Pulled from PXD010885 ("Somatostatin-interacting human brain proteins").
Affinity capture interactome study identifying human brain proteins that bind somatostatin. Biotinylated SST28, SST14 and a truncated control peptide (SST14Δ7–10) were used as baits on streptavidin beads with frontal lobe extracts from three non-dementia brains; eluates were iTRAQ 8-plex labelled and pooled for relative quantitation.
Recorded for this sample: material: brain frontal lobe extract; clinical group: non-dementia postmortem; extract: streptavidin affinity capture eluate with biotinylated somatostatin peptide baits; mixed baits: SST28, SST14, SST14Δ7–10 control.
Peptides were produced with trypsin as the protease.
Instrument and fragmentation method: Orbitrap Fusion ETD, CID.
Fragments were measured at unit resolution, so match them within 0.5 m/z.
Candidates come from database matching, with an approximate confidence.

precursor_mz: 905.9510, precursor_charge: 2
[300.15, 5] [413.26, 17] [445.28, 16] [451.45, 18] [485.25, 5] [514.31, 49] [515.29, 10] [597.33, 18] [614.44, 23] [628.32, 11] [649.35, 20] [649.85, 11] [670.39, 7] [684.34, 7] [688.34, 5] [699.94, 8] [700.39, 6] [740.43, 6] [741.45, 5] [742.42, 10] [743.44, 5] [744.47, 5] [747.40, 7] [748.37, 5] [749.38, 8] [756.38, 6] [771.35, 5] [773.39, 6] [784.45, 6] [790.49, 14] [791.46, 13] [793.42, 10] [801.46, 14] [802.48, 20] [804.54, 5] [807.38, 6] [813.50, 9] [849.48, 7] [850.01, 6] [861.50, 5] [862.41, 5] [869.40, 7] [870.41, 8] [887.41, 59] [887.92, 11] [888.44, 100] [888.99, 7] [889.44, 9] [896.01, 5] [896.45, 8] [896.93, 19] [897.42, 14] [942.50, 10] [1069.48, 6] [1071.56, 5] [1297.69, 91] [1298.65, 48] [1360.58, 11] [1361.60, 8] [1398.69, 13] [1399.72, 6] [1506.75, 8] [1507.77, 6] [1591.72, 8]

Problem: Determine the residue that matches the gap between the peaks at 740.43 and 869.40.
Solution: The peaks are 128.97 apart, matching glutamate (E) with residue mass 129.04.

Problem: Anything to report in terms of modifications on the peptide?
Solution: Yes, namely acetylation on the N-terminus and an iTRAQ 8-plex tag on K13.

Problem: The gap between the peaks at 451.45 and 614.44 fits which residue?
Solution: The peaks are 162.99 apart, matching tyrosine (Y) with residue mass 163.06.

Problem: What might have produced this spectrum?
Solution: {"[Acetyl]-AGELTPEEEAQYK[iTRAQ8plex]": "99%"}

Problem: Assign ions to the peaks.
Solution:
m/z 300.15: b3
m/z 413.26: b4
m/z 451.45: y1
m/z 514.31: b5
m/z 515.29: b5 iso1
m/z 597.33: y2-NH3
m/z 614.44: y2
m/z 649.35: y8 2+
m/z 699.94: y9 2+
m/z 740.43: b7
m/z 742.42: y3
m/z 743.44: y3 iso1
m/z 747.40: y10-H2O 2+
m/z 756.38: y10 2+
m/z 813.50: y4
m/z 849.48: y12 2+
m/z 869.40: b8
m/z 896.93: parent-H2O 2+
m/z 942.50: y5
m/z 1069.48: b10
m/z 1071.56: y6
m/z 1297.69: y8
m/z 1298.65: y8 iso1
m/z 1360.58: b12
m/z 1361.60: b12 iso1
m/z 1398.69: y9
m/z 1399.72: y9 iso1

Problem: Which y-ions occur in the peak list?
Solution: y1, y2, y3, y4, y5, y6, y8, y9, y10 and y12.

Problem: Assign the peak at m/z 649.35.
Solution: Identity of m/z 649.35: y8 2+ - the last 8 residues (PEEEAQYK), charge 2+.

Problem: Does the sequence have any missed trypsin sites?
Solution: Zero.

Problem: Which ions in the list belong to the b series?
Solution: b3, b4, b5, b7, b8, b10 and b12.